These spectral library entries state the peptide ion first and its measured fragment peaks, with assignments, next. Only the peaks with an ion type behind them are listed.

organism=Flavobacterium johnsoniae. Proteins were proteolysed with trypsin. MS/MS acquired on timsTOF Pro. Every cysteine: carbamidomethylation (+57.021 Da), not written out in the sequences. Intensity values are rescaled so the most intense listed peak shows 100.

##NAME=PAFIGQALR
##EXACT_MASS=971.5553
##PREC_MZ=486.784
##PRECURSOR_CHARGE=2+
m/z, 相対強度, 帰属
804.470, 100, y7
657.404, 76, y6
544.319, 72, y5
875.508, 66, y8
359.239, 14, y3
316.160, 9, b3
527.291, 5, y5-NH3
257.124, 5, internal GQA
429.251, 2, b4
685.370, 2, b7
ID confidence: 0.99

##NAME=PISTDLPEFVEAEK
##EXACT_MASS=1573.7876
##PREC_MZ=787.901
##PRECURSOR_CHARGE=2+
m/z, 相対強度, 帰属
1574.795, 100, parent
948.473, 20, y8
627.332, 13, b6
1061.553, 6, y9
514.247, 5, b5
1364.661, 5, y12
298.175, 4, b3
1277.623, 3, y11
476.241, 3, y4
399.230, 2, b4
496.241, 2, b5-H2O
381.208, 2, b4-H2O
682.835, 2, y12++
304.117, 2, internal STD
724.384, 2, b7
347.194, 2, y3
417.202, 1, y7-H2O++
609.329, 1, b6-H2O
730.869, 1, y13-NH3++
722.361, 1, y6
458.224, 1, y4-H2O
ID confidence: 0.99

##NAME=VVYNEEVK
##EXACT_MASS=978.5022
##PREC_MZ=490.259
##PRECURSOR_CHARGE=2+
m/z, 相対強度, 帰属
781.377, 100, y6
880.440, 31, y7
618.309, 10, y5
504.269, 9, y4
763.362, 6, y6-H2O
357.215, 5, y3-H2O
244.093, 2, internal NE
605.286, 2, b5
734.336, 2, b6
506.228, 2, internal VYNE
ID confidence: 0.99

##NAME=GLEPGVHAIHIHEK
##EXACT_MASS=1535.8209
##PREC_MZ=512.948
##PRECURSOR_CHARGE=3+
m/z, 相対強度, 帰属
1237.682, 100, y11
674.867, 18, y12-H2O++
683.868, 11, y12++
663.354, 11, y5
492.775, 9, y8++
570.815, 9, y10++
413.210, 9, y3
776.434, 6, y6
462.247, 6, internal PGVHA
610.334, 4, y11-H2O++
294.154, 3, internal GVH
484.271, 3, y8-H2O++ 13C
675.346, 3, y12-NH3++
483.773, 2, y8-H2O++
ID confidence: 0.99